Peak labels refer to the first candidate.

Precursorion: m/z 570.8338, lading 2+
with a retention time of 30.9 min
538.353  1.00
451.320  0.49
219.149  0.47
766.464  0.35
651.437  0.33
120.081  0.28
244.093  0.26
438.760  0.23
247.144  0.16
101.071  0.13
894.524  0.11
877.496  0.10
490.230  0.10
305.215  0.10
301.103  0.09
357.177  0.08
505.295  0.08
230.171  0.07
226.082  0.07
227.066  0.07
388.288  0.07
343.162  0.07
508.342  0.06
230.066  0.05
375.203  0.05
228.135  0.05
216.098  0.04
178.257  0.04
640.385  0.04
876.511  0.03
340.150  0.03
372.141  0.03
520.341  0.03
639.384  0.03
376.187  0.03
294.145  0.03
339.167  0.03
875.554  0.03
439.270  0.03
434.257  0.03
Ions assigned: y1 451.320 | y2 538.353 | y3 651.437 | y4 766.464 | y5 894.524 | b2 247.144 | b3 375.203 | b4 490.230 | y2-H2O 520.341 | y5-H2O 876.511 | y5-NH3 877.496 | y5-H2O++ 438.760 | a2 219.149 | internal QD-CO 216.098 | internal VQ 228.135 | internal QD 244.093 | internal VQD 343.162 | internal QDL 357.177 | immonium Q 101.071 | immonium F 120.081 | whole tag 305.215
Likeliest peptide: FVQDLSK[TMTpro] [near certain]
Mods: a TMTpro tag on K7; Chemical formula: C46[13C]7H86N10[15N]2O15; Calculated monoisotopic mass: 1139.6511 Da; Precursor error: +1.7 ppm; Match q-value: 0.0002; Species: Mus musculus; Neutral mass: 1139.653 Da

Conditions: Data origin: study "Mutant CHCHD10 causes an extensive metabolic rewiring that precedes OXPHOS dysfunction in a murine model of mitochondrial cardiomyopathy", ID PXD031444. The sample was sourced from Mus musculus. Experimental condition: material: heart. Enzymatic digestion was performed using trypsin. Data were collected with HCD fragmentation on Orbitrap Fusion Lumos.